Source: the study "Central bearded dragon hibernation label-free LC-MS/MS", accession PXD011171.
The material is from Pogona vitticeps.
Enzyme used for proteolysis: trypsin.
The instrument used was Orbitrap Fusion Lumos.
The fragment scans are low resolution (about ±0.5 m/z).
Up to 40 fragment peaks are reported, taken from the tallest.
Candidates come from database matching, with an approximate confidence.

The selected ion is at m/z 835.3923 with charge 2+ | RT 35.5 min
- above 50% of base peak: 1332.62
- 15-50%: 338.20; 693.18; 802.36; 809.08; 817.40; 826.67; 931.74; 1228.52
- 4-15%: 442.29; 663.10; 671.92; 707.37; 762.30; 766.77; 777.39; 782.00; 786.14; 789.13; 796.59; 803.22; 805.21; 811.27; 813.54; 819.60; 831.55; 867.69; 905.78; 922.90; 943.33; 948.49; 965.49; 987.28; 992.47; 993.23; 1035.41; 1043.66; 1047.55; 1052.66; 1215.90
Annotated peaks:
- 338.20: y2 +YR
- 1228.52: y12
- 693.18: y13^2+ +R
- 442.29: b4
- 1332.62: b14
- 826.67: precursor-18^2+
Putative peptide: GLDRPSSSASTASDYR
Certainty: 0.60
Competing matches: another sequence or form (0.40)
Measured neutral mass: 1668.770 Da